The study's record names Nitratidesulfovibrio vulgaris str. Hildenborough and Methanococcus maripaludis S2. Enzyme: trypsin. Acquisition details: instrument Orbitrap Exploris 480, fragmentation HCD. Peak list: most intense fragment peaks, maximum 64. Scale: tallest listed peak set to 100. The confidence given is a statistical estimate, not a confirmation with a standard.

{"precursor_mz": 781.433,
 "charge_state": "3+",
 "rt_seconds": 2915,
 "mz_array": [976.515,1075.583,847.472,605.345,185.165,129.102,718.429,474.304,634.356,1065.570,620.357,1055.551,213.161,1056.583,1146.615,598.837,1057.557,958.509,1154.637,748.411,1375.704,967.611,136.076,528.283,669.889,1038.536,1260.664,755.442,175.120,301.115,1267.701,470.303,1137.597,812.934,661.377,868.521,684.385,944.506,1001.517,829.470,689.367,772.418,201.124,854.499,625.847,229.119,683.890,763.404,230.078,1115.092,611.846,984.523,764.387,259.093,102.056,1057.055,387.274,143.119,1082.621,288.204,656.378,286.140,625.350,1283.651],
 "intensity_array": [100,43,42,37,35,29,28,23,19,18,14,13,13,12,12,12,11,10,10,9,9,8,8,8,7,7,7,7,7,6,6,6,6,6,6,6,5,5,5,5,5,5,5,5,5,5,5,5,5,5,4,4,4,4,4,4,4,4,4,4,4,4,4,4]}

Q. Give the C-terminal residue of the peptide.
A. Arginine [R].

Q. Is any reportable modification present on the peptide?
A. Yes. The peptide carries the following: deamidation on N6.

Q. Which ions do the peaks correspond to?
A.
imm E	102.06
y1	175.12
a2	185.17
VE-CO internal	201.12
b2	213.16
VE internal	229.12
DN internal	230.08
EE internal	259.09
N(deam)GL internal	286.14
y2	288.20
DNA internal	301.12
y3	387.27
y4	474.30
b11 2+	598.84
y5	605.35
b12-H2O 2+	625.35
b12-NH3 2+	625.85
b12 2+	634.36
b13 2+	683.89
b13 2+ isotope	684.39
y6	718.43
b14 2+	748.41
b7	755.44
b15 2+	812.93
y7-H2O	829.47
y7	847.47
b8	868.52
y17 2+	944.51
y8-H2O	958.51
y8	976.52
y18 2+	1001.52
y19-NH3 2+	1057.06
y19-NH3 2+ isotope	1057.56
y19 2+	1065.57
y9	1075.58
b10	1082.62
y20 2+	1115.09
y10	1146.62
y11	1260.66
b12	1267.70
y12	1375.70

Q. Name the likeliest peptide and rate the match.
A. IVKNKN(deam)GLVDNAVEELMSVLR
Conf.: 0.90

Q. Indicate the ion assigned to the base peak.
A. At m/z 976.515: y8, corresponding to the last 8 residues (EELMSVLR), charge 1+.